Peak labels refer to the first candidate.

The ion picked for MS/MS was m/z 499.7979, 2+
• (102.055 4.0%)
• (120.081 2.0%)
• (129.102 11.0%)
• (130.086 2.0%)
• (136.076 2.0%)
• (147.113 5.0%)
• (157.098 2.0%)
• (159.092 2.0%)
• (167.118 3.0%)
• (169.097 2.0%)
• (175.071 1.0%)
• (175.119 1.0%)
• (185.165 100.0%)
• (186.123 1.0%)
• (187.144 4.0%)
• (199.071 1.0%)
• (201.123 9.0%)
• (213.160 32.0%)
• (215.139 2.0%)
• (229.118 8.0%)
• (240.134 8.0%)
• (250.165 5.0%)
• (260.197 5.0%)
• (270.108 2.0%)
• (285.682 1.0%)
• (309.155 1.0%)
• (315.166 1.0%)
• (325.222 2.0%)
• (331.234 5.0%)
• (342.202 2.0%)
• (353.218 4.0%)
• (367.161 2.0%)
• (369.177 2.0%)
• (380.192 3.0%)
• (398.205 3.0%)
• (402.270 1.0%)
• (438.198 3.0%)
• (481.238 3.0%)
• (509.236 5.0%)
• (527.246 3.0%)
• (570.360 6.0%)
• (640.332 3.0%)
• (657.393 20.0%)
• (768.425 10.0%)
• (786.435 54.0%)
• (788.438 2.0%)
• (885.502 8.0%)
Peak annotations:
mz,ion
185.165,a2
786.435,y8
213.160,b2
657.393,y7
129.102,y1-H2O
768.425,y8-H2O
201.123,VE-CO internal
229.118,VE internal
240.134,APA internal
885.502,y9
570.360,y6
147.113,y1
250.165,y5^2
260.197,y2
331.234,y3
102.055,imm E
353.218,PAAL internal
130.086,y1-NH3
169.097,AP internal
342.202,b3
285.682,y6^2
402.270,y4
Hits: {"LVESAPAALK": "99%"}
Formula: C45H79N11O14 | Explained intensity: 84% | Backbone bonds with an ion: 9 of 9 | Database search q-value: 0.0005 | Measured neutral mass: 997.581 Da | Order not shown by the fragments: none

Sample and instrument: The peptides come from proteins digested with trypsin. The instrument used was Q Exactive.